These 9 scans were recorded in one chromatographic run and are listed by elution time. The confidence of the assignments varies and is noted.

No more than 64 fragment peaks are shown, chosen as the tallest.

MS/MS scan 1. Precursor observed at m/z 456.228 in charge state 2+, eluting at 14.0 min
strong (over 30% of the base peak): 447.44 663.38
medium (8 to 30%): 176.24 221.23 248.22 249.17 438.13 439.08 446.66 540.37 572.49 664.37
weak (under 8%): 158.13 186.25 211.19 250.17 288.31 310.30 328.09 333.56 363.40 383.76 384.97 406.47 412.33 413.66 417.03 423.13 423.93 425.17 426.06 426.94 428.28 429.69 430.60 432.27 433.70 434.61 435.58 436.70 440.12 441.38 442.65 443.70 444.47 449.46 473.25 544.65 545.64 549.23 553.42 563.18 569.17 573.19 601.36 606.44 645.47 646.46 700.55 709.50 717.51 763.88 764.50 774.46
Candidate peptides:
#1 FTGGSVDTK | 99%
Matched intensity: 54%
Explained peaks: 221.23: a2 | 248.22: y2 | 249.17: b2 | 432.27: b5-18 | 447.44: precursor-18^2 | 606.44: y6 | 663.38: y7 | 664.37: b7 | 764.50: y8

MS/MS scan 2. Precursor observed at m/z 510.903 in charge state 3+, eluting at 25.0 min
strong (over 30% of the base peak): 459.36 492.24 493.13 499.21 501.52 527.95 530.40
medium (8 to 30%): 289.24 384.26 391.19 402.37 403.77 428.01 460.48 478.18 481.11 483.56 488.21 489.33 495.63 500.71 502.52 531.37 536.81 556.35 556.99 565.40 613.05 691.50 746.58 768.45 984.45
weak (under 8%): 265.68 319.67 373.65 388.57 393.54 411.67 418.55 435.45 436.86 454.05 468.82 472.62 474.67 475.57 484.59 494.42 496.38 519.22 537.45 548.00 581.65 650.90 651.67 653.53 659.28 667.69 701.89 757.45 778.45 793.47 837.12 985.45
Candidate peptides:
#1 QNFHEESEAGINR | 99%
Matched intensity: 53%
Explained peaks: 289.24: y2 | 384.26: b6-18^2 or y3-18 | 402.37: y3 | 436.86: b7^2 | 459.36: y4 | 460.48: y4 M+1 | 492.24: b8-18^2 | 501.52: b8^2 | 527.95: b9-18^2 | 530.40: y5 | 531.37: y5 M+1 | 536.81: b9^2 | 556.35: b10-18^2 | 565.40: b10^2 | 613.05: b11-18^2 | 701.89: y12^2 | 746.58: y7 | 984.45: b8-17 | 985.45: b8-17 M+1

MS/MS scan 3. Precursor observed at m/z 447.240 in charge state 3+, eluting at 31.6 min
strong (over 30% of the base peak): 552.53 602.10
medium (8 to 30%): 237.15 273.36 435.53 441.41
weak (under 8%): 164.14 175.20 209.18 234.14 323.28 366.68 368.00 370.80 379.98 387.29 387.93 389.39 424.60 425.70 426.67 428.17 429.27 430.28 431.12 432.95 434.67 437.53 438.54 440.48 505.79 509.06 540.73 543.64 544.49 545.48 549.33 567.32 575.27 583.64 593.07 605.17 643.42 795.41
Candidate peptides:
#1 HVSNELDRLTR | 99%
Matched intensity: 71%
Explained peaks: 209.18: a2 | 237.15: b2 | 273.36: y4^2 | 387.29: y6^2 | 441.41: precursor-18^3 | 549.33: b5-18 | 552.53: y9^2 | 567.32: b5 | 593.07: y10-18^2 | 602.10: y10^2

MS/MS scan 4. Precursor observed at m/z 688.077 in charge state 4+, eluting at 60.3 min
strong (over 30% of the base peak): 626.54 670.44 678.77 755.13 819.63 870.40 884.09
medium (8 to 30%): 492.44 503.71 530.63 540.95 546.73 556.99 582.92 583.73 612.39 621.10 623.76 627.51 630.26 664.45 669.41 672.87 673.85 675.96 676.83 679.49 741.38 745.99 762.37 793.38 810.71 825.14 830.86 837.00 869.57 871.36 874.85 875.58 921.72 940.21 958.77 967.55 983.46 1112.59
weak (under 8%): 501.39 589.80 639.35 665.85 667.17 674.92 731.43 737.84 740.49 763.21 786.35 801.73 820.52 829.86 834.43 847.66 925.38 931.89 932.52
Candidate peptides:
#1 IQQLEEELEEEQSNSEMLTDKAR | 90%
Matched intensity: 50%
Explained peaks: 582.92: y10^2 | 589.80: y15^3 | 612.39: b5 | 626.54: y11^2 | 670.44: y17^3 | 741.38: b6 | 755.13: y13^2 | 793.38: b13^2 | 819.63: y14^2 | 834.43: y7 | 837.00: y21^3 | 870.40: b7 | 871.36: b7 M+1 | 884.09: y15^2 | 983.46: b8 | 1112.59: b9

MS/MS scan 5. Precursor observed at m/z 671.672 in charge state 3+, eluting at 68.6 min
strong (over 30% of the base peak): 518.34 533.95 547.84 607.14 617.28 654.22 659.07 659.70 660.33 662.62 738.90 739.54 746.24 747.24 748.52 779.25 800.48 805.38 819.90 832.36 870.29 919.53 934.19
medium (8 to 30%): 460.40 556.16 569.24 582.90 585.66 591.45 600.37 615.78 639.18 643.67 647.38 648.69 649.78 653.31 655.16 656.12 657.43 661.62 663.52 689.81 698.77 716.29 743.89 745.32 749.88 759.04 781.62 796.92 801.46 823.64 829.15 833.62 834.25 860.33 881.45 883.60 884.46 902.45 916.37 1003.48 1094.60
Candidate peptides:
#1 SLKEFFENVSSQVNEQK | 99%
Matched intensity: 33%
Explained peaks: 460.40: y8^2 | 518.34: y4 | 547.84: b9^2 | 591.45: b10^2 | 617.28: y5 | 698.77: b12^2 | 745.32: y6 | 748.52: b13^2 | 805.38: b14^2 | 832.36: y7 | 870.29: b15^2 | 881.45: b7 | 919.53: y8 | 934.19: b16^2 | 1094.60: b9

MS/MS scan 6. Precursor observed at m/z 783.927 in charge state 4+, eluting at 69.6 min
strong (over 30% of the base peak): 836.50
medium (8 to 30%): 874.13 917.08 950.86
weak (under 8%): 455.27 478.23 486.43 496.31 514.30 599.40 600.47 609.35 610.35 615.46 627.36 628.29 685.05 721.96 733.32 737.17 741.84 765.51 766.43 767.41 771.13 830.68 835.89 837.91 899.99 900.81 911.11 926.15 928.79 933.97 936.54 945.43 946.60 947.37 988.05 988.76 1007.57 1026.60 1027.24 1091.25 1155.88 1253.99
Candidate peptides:
#1 IGITEIPVEEPGVPFKLTVTGQPDPEKNK | 90%
Matched intensity: 77%
Explained peaks: 496.31: b5-18 | 514.30: b5 | 609.35: b6-18 | 610.35: b6-18 M+1 | 627.36: b6 | 628.29: b6 M+1 | 685.05: y19^3 | 836.50: y23^3 | 874.13: y24^3 | 899.99: y16^2 | 917.08: y25^3 | 950.86: y26^3 | 1026.60: y19^2 | 1155.88: y21^2 | 1253.99: y23^2

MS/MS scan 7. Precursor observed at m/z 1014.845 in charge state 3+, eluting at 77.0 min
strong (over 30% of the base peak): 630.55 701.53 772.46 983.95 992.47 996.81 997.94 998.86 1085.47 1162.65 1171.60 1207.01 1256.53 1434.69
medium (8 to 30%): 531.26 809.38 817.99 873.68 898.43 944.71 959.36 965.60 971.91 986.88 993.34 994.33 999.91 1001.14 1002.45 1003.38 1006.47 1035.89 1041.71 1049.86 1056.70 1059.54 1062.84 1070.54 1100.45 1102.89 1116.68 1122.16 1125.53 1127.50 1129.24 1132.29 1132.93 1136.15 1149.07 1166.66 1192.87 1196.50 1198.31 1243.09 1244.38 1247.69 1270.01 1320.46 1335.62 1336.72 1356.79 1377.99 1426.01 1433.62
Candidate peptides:
#1 DLNEELEALKTELEENLDATAAVQDIR | 90%
Matched intensity: 41%
Explained peaks: 531.26: y4 | 630.55: y5 | 701.53: y6 | 772.46: y7 | 873.68: y8 | 944.71: y17^2 or y9 | 992.47: b17^2 | 1059.54: y10 | 1085.47: b19^2 | 1136.15: b20^2 | 1162.65: b21-18^2 | 1171.60: b21^2 | 1198.31: b22-18^2 | 1207.01: b22^2 | 1256.53: b11 or b23^2 | 1434.69: b26^2

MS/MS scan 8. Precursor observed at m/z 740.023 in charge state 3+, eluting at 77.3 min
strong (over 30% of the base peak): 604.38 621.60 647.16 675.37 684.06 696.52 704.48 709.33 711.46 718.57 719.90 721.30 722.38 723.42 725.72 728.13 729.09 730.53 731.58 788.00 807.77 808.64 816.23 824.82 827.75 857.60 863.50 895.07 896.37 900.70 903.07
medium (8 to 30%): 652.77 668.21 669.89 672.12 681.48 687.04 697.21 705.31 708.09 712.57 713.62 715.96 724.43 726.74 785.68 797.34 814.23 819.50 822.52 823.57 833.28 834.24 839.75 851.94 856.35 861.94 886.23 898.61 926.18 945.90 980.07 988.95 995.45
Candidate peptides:
#1 LQALDSGWEELLQMWENR | 60%
#2 anything else | 40%
Explained peaks: 604.38: y4 | 863.50: y6 | 988.95: y16^2

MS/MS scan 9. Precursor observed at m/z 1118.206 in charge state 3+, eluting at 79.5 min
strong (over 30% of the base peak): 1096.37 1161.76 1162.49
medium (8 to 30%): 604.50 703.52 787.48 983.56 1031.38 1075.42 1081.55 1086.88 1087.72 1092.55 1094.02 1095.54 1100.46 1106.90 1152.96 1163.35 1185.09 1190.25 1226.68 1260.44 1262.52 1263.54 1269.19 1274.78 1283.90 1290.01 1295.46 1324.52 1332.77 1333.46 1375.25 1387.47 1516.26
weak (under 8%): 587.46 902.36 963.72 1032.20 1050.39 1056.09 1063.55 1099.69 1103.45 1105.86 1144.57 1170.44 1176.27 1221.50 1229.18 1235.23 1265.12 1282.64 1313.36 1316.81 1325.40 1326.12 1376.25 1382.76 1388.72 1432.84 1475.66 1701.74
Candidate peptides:
#1 TFVQLVVDEMPGADSFDYFVEFLVNSVER | 90%
Matched intensity: 55%
Explained peaks: 604.50: y5 | 703.52: y6 | 787.48: b7 | 902.36: b8 | 983.56: y16^2 | 1031.38: b9 | 1032.20: b9 M+1 | 1075.42: y9-17 | 1081.55: b19^2 | 1092.55: y9 | 1096.37: y19^2 | 1144.57: b10-18 | 1161.76: y20^2 | 1162.49: b10 | 1163.35: b10 M+1 | 1269.19: b22^2 | 1283.90: y22^2 | 1333.46: y23^2 | 1375.25: b24^2 | 1382.76: y24^2 | 1387.47: b13 | 1475.66: b26^2 | 1516.26: b27-18^2

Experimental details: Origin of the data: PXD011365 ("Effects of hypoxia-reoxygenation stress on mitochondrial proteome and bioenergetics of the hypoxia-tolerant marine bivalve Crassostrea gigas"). Origin (species): Magallana gigas. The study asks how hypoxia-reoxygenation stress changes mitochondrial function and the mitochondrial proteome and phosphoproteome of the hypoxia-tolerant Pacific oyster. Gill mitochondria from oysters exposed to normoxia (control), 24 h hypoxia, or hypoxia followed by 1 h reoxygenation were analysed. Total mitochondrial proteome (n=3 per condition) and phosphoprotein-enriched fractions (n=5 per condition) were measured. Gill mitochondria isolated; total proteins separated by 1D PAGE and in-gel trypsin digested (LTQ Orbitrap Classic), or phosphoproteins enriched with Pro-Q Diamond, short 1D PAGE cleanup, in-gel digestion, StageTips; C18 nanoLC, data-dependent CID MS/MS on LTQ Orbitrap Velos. Sample conditions: material: gill mitochondria. Digest: trypsin. Note that fragmentation was by CID. Fragment m/z values are accurate only to about 0.5.